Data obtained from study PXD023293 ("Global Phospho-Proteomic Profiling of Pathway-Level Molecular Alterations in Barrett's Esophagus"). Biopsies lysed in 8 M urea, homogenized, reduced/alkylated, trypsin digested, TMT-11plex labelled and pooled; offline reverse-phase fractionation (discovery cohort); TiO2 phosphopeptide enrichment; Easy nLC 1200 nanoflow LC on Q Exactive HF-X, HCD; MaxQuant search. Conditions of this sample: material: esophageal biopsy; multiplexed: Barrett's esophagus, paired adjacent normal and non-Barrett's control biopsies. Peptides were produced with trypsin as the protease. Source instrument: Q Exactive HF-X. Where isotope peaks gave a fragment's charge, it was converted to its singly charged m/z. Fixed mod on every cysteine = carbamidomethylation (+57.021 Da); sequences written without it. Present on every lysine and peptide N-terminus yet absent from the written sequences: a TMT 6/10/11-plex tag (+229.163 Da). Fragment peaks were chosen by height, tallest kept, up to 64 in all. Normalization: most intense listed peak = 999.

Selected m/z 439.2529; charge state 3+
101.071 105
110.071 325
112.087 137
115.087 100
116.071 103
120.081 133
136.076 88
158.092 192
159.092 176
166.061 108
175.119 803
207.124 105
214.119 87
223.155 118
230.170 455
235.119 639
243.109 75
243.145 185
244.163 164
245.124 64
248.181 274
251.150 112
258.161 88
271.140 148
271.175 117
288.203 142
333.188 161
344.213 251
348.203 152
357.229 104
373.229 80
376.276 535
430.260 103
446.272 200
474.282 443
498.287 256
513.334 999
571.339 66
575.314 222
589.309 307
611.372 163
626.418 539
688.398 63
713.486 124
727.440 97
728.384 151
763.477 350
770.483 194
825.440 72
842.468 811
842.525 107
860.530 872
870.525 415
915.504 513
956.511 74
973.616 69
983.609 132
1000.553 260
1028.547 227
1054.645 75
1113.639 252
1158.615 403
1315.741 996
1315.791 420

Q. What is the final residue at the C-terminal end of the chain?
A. Arginine (R).

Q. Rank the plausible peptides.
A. {"NNLRDWLR": 0.99}

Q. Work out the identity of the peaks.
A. 175.119 = y1, 288.203 = y2, 474.282 = y3, 589.309 = y4, 344.213 = b1, 571.339 = b3, 727.440 = b4, 842.468 = b5, 1028.547 = b6, 158.092 = y1-NH3, 271.175 = y2-NH3, 728.384 = y5-NH3, 825.440 = b5-NH3, 430.260 = a2, 1000.553 = a6, 1315.741 = p, 112.087 = imm(R-NH3), 159.092 = imm(W), 230.170 = tag ion

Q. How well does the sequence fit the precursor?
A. Theoretical m/z = 439.2526, thus error = +0.7 ppm.

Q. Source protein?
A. Large ribosomal subunit protein eL22 (RPL22, P35268), residues 94 to 101 (other genes whose proteins hold it: 1).

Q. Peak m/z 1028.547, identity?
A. m/z 1028.547 is assigned as b6, that is, the first 6 residues (NNLRDW), charge 1+.

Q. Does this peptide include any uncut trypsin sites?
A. 1: after R4.